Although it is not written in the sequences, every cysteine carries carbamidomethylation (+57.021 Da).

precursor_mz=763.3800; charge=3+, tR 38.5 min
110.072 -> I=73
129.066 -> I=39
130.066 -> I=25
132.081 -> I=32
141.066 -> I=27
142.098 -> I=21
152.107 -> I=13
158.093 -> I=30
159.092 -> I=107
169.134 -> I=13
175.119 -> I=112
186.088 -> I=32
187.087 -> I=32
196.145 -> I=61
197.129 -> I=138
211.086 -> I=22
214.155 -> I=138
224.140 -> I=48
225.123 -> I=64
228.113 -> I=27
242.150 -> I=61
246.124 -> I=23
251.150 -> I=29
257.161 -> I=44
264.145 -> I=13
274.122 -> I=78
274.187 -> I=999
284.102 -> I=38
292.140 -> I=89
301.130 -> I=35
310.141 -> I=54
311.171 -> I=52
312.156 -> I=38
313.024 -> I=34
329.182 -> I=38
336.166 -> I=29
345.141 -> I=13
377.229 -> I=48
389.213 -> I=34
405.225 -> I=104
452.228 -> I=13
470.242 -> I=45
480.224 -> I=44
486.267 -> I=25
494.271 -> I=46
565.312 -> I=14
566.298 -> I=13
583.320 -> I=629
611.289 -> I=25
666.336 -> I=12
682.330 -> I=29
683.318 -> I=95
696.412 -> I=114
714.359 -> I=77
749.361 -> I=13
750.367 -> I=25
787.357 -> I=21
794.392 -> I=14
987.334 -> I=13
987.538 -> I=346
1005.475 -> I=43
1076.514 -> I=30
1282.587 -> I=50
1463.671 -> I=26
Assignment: QLSWNAANATQDPGHLPPDVR picked at isotope +1, 0.90
Mods: none
Calculated mass: 2286.1141 Da
Intensity explained: 76%
Cleavages seen: 10 of 20
Organism: Homo sapiens
Fragment annotation: Imm-H 110.072; y1-NH3 158.093; Imm-W 159.092; y1 175.119; NA internal 186.088; a2 214.155; b2-H2O 224.140; b2-NH3 225.123; b2 242.150; HL internal 251.150; y2-NH3 257.161; y2 274.187; PGH internal 292.140; WN internal 301.130; PPD internal 310.141; b3-H2O 311.171; b3-NH3 312.156; b3 329.182; TQD internal 345.141; y3 389.213; PGHL internal 405.225; y4 486.267; y9(2+) 494.271; y5-H2O 565.312; y5-NH3 566.298; y5 583.320; b5-H2O 611.289; y12(2+) 666.336; b6-H2O 682.330; b6-NH3 683.318; y14-NH3(2+) 750.367; b15-H2O(2+) 787.357; y15(2+) 794.392; y9 987.538; b12-H2O 1282.587

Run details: The analysed material came from Homo sapiens. Digestion enzyme: trypsin. MS2 fragmentation method: HCD.